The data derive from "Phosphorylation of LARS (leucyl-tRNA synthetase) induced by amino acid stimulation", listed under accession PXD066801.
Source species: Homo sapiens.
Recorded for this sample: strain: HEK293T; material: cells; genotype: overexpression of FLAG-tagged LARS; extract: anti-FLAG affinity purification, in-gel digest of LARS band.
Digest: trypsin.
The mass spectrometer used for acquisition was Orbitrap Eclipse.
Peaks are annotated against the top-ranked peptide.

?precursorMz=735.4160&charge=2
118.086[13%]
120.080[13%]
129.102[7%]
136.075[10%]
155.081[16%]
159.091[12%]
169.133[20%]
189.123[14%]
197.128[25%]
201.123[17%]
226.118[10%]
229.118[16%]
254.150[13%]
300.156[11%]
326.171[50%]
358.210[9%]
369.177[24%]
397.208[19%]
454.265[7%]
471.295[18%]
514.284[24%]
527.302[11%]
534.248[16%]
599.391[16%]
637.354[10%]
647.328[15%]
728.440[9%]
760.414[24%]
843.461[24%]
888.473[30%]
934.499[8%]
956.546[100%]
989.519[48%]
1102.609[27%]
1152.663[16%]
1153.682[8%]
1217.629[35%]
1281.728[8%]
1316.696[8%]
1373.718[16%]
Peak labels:
  118.086 y1 +V
  189.123 y2 +A
  514.284 y5 +PVE
  229.118 b2 +DL
  843.461 b7
  956.546 b8 +L
  527.302 b9^2+ +P
  1152.663 b10 +V
  300.156 y3-H2O
  201.123 a2
  326.171 internal PVE
  358.210 internal PFL
  397.208 internal PVEA
  471.295 internal PFLL
  120.080 Imm-F
Assignment: DLEKPFLLPVEAV
Confidence in the match: 0.99
Alternatives: none found
Mods: none; Theoretical neutral mass: 1468.8177 Da; Error: -0.2 ppm; Explained intensity: 46%; Bonds covered: 7 of 12; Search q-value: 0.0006; Protein match: Elongation factor Tu, mitochondrial (TUFM, P49411); Organism: Homo sapiens; Precursor neutral mass: 1468.817 Da; Peptide ends: one end was not made by the enzyme; Order not fixed by the main ion series: D1-L2, E3-L7